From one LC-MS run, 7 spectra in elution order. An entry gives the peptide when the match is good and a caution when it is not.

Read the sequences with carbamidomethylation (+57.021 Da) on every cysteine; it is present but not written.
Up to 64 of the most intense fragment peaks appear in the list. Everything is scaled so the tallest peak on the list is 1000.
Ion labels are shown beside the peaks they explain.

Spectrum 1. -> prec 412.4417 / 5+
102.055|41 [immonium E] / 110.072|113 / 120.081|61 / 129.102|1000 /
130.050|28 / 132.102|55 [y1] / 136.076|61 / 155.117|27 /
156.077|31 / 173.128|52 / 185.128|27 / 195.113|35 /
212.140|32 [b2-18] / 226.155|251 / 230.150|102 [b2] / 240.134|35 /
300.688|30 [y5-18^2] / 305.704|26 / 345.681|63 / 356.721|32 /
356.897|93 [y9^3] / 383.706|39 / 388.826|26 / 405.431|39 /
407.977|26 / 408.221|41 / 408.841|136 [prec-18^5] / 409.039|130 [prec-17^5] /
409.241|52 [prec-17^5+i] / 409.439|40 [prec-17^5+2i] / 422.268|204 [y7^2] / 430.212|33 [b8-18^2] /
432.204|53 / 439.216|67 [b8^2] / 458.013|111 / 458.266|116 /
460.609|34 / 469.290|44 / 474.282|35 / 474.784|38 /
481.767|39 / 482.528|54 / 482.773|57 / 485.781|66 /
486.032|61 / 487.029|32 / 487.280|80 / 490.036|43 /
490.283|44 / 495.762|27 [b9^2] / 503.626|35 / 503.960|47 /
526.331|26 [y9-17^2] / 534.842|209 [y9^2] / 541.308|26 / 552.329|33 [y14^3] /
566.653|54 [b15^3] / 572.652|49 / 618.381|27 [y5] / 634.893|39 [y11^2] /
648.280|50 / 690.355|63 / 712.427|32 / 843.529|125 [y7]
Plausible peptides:
1) TKSSKEESLPKPKEKTKL (prob. 99%)
Calculated mass: 2057.1732 Da
Measured neutral mass: 2057.172 Da
Residues whose order the peaks leave open: T1-K2, K5-E7, P10-K11, P12-K13, E14-K15, T16-K17

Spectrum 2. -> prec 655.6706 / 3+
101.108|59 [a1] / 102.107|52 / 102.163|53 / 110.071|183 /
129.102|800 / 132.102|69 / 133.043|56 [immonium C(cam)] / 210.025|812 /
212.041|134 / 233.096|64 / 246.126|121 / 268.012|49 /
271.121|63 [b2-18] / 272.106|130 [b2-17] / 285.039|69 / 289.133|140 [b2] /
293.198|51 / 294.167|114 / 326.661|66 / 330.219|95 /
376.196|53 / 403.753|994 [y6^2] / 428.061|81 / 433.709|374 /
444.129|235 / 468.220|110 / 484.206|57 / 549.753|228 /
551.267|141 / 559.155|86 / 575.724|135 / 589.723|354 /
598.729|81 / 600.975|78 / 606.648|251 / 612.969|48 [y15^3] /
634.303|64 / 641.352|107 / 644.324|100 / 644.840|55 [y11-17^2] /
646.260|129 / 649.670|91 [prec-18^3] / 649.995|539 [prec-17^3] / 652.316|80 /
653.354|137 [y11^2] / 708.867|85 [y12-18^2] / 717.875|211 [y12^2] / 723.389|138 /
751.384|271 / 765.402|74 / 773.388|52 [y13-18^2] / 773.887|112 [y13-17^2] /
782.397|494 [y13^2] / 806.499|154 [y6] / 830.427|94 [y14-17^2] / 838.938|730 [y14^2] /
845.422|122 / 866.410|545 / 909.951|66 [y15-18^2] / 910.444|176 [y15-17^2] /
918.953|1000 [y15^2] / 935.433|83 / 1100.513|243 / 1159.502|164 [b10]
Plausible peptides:
1) KCIEENNGVDKRISRF (prob. 60%)
2) KCLEENNGVDKRVTRF (prob. 30%)
The fragments do not clearly separate these candidates.
Measured neutral mass: 1963.990 Da

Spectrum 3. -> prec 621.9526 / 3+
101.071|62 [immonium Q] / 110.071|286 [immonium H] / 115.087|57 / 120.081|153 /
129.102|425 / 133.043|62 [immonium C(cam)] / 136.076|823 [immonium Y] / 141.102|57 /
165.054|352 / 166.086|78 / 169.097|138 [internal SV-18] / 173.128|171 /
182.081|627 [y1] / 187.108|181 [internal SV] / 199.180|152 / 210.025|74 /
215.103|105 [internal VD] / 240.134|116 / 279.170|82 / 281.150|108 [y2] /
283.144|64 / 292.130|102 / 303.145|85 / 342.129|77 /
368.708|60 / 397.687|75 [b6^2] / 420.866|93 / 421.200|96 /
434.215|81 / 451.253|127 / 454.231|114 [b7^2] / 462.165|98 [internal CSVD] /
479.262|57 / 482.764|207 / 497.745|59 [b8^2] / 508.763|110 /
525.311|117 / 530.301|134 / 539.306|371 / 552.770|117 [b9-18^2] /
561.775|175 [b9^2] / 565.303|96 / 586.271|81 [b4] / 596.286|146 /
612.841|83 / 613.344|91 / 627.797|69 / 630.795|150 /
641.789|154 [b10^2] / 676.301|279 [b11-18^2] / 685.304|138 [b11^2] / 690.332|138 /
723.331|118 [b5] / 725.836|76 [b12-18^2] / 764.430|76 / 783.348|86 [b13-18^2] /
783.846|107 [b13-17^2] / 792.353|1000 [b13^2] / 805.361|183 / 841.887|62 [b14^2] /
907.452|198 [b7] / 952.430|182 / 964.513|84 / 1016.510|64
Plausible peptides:
1) HRYEHALSQCSVDVY (prob. 99%)
Calculated mass: 1862.8370 Da
Measured neutral mass: 1862.836 Da
Residues whose order the peaks leave open: H1-E4, V12-D13

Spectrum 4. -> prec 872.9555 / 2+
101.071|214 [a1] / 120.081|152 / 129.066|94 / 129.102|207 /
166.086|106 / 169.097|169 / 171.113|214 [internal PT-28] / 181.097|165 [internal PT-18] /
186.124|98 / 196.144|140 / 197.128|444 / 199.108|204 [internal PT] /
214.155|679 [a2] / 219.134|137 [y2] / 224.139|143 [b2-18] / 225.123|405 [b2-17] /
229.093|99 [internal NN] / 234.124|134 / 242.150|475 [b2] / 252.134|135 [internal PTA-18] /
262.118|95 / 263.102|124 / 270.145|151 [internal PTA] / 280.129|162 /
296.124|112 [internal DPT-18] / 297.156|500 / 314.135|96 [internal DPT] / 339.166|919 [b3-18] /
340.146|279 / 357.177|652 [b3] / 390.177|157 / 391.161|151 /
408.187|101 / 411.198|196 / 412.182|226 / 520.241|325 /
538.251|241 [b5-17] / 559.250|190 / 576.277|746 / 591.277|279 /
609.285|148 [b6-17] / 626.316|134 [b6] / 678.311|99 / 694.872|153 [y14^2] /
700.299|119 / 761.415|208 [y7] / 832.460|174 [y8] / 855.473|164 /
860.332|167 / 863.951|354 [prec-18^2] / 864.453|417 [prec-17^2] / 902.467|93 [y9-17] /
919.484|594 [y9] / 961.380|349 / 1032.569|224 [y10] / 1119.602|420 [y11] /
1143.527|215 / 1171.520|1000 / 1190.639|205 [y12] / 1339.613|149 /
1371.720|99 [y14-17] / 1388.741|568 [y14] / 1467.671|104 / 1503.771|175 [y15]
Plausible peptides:
1) QLDPTASISAKVNNSSL (prob. 99%)
Calculated mass: 1743.9003 Da
Measured neutral mass: 1743.896 Da
Residues whose order the peaks leave open: Q1-L2, P4-T5, K11-S15, S16-L17

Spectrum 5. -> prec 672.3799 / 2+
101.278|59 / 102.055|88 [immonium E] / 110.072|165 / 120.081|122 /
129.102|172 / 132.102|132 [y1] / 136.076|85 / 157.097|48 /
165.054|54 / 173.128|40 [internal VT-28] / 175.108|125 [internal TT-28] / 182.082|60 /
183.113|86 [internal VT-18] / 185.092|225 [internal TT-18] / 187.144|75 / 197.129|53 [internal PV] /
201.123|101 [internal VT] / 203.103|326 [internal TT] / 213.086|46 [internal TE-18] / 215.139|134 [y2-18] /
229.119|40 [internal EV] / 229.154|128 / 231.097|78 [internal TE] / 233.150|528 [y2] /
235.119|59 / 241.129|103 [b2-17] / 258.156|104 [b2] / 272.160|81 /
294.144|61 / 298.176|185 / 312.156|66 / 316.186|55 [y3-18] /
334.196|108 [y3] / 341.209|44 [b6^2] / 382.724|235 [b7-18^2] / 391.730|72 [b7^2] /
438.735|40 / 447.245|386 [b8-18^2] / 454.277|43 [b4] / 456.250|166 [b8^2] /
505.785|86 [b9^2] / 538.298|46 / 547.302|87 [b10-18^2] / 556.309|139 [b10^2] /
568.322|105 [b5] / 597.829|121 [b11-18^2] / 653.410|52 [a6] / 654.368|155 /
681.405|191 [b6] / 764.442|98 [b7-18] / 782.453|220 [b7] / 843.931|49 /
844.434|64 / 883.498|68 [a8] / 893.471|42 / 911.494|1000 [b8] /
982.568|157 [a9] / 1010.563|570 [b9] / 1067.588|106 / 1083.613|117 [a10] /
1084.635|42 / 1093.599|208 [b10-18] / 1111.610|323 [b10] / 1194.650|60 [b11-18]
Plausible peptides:
1) TRPVNLTEVTTL (prob. 99%)
Calculated mass: 1342.7456 Da
Measured neutral mass: 1342.745 Da
Residues whose order the peaks leave open: T1-R2, P3-V4

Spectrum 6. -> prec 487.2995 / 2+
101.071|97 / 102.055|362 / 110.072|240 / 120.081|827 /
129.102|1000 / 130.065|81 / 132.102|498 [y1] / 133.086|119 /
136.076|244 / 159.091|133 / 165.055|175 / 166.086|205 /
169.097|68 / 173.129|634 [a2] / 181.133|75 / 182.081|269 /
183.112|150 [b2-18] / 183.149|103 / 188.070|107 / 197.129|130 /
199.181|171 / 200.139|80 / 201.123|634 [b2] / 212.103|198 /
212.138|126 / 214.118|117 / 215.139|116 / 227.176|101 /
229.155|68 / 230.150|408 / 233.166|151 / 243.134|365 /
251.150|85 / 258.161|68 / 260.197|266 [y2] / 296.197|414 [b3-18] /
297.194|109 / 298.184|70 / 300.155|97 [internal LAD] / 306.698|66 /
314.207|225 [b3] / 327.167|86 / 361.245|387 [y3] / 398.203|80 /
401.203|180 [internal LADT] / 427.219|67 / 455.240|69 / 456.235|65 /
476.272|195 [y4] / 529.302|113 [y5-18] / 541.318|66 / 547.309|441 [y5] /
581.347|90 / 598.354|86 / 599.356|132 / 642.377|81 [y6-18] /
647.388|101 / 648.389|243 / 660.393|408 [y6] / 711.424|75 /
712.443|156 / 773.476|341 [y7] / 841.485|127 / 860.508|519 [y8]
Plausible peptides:
1) ISLLADTKL (prob. 99%)
Calculated mass: 972.5855 Da
Measured neutral mass: 972.584 Da
Residues whose order the peaks leave open: none

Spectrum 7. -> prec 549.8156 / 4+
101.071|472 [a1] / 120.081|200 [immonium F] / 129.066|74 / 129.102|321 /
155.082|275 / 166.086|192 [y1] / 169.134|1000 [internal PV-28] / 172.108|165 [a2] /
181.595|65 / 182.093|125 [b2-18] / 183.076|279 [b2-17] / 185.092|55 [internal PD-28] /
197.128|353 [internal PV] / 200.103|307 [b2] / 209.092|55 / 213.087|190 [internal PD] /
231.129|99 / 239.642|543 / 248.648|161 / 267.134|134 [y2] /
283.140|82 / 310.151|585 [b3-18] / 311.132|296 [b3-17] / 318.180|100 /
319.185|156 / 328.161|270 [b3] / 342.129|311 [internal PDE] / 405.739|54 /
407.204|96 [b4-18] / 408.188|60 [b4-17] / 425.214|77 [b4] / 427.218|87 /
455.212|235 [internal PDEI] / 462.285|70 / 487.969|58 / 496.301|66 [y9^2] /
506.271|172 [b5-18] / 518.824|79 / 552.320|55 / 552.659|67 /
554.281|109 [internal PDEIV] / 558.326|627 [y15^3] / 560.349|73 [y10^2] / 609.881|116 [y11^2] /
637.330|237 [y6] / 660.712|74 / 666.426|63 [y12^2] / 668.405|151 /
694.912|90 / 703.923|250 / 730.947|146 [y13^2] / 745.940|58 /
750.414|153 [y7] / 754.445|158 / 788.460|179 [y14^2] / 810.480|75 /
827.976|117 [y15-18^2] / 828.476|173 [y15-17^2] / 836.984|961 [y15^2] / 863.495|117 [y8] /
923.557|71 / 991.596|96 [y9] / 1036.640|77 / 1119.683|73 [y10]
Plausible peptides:
1) QAQPVPDEIVKKILGNKATF (prob. 99%)
Calculated mass: 2195.2314 Da
Measured neutral mass: 2195.233 Da
Residues whose order the peaks leave open: Q1-A2, G15-A18

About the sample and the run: organism=Homo sapiens. Sarkosyl-insoluble filaments were extracted from cortex of individuals with FTLD-TDP Type C and analysed by chymotryptic peptide mass spectrometry. The aim was to identify the proteins that make up the filaments, including ANXA11 together with TDP-43. Runs are STAGE-tip peptide fractions from two individuals. Experimental condition: material: prefrontal cortex, sarkosyl-insoluble filament extract; clinical group: FTLD-TDP type C; extract: sarkosyl-insoluble, chymotrypsin digest; fraction: 3. The protease here was chymotrypsin. Run on Q Exactive Plus, fragmented with HCD.